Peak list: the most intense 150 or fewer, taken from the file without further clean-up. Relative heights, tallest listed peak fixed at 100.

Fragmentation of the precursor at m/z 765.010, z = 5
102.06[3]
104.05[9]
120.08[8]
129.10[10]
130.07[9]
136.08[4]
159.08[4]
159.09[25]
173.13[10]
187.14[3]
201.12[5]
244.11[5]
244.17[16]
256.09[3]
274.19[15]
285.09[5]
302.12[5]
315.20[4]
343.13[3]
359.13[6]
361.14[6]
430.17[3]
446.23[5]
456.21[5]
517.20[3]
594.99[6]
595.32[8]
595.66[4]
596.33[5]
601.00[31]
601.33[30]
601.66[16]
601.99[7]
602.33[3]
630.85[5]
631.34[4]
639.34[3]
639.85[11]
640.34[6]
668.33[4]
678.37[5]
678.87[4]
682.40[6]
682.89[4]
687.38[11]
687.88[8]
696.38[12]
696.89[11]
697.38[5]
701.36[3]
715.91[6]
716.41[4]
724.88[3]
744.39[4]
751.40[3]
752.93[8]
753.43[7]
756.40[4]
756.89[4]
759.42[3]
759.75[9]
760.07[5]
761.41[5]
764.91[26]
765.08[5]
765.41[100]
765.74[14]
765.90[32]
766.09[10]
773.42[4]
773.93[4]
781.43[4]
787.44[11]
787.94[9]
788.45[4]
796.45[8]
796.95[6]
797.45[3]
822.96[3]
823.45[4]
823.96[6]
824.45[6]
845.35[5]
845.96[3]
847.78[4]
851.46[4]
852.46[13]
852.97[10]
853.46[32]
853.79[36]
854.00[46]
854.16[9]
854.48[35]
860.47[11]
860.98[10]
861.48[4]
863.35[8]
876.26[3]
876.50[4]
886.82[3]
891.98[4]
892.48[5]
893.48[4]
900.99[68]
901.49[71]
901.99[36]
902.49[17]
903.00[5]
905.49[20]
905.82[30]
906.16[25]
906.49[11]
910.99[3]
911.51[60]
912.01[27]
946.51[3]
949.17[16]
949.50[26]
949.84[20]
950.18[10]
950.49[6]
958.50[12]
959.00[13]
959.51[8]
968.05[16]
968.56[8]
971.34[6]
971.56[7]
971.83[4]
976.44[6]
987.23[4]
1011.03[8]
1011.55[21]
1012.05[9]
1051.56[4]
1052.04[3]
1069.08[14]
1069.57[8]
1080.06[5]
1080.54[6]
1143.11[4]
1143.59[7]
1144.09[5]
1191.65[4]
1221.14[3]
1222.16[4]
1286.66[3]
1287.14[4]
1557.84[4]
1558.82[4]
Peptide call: SLGAQAIKHDAVSIISAGWDPGTDSVIRTLMLAMAPK
Assignment confidence: 90%
Other candidates: none in contention
Modified residues: none; Explained intensity: 40%; Order not fixed by the main ion series: S1-L2, G3-V12, S25-L30, M31-M34, P36-K37
Identified fragments: 104.05 -> immonium M, 129.10 -> y1-18, 159.09 -> immonium W, 173.13 -> a2, 201.12 -> b2, 244.17 -> y2, 315.20 -> y3, 359.13 -> GWD internal, 361.14 -> GTDS internal, 430.17 -> AGWD internal, 601.00 -> y17^3+, 601.33 -> y17^3+ iso1, 601.66 -> y17^3+ iso2, 601.99 -> y17^3+ iso3, 630.85 -> b13-18^2+, 631.34 -> b13-17^2+, 639.34 -> y18^3+, 639.85 -> b13^2+, 640.34 -> b13^2+ iso1, 687.38 -> b14-18^2+, 687.88 -> b14-18^2+ iso1, 696.38 -> b14^2+, 696.89 -> b14^2+ iso1, 701.36 -> y19^3+, 715.91 -> y13^2+, 716.41 -> y13^2+ iso1, 744.39 -> y7-17, 752.93 -> b15^2+, 753.43 -> b15^2+ iso1, 761.41 -> y7, 773.42 -> y14^2+, 773.93 -> y14^2+ iso1, 787.44 -> b16-18^2+, 787.94 -> b16-18^2+ iso1, 788.45 -> b16-18^2+ iso2, 796.45 -> b16^2+, 796.95 -> b16^2+ iso1, 797.45 -> b16^2+ iso2, 822.96 -> b17-18^2+, 823.96 -> y15^2+, 851.46 -> b18-18^2+, 852.46 -> y16^2+, 852.97 -> y16^2+ iso1, 860.47 -> b18^2+, 860.98 -> b18^2+ iso1, 861.48 -> b18^2+ iso2, 891.98 -> y17-18^2+, 892.48 -> y17-17^2+, 900.99 -> y17^2+, 901.49 -> y17^2+ iso1, 901.99 -> y17^2+ iso2, 902.49 -> y17^2+ iso3, 958.50 -> y18^2+, 959.00 -> y18^2+ iso1, 959.51 -> y18^2+ iso2, 1011.03 -> b20^2+, 1051.56 -> y19^2+, 1080.06 -> y20^2+, 1191.65 -> b12

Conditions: The sample material stems from Akkermansia muciniphila ATCC BAA-835. Sample details: strain: MucT (ATCC BAA-835); material: cells; medium: basal medium; treatment: vehicle control; time: 12 h. Protein digestion was performed with trypsin. The spectra come from Orbitrap Exploris 480, and fragmentation was by HCD.